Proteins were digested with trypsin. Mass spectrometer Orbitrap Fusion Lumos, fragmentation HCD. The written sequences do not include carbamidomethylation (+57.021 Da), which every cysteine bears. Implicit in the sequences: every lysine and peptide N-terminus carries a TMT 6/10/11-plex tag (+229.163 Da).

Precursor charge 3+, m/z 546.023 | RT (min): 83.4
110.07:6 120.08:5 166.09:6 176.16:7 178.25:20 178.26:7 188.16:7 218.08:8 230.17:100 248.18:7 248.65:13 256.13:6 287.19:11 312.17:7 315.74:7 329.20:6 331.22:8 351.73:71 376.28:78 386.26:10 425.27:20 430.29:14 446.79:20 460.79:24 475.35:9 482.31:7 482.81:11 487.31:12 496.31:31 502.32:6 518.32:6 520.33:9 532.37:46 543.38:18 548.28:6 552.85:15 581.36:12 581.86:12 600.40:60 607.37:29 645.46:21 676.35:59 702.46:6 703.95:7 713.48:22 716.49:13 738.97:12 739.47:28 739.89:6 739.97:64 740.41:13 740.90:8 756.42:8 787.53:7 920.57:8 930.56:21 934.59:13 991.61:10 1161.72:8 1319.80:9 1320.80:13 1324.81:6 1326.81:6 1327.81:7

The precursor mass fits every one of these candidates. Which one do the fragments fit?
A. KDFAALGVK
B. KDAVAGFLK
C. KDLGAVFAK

A, namely KDFAALGVK.

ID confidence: 0.99
Labelled peaks:
- 376.28: y1 +K
- 475.35: y2 +V
- 532.37: y3 +G
- 645.46: y4 +L
- 716.49: y5 +A
- 787.53: y6 +A
- 934.59: y7 +F
- 702.46: b2 +KD
- 351.73: b2(2+)
- 425.27: b3(2+) +F
- 920.57: b4 +A
- 460.79: b4(2+)
- 991.61: b5 +A
- 496.31: b5(2+)
- 552.85: b6(2+) +L
- 1161.72: b7 +G
- 581.36: b7(2+)
- 120.08: imm. F
- 230.17: intact tag
- 581.86: b7(2+)+i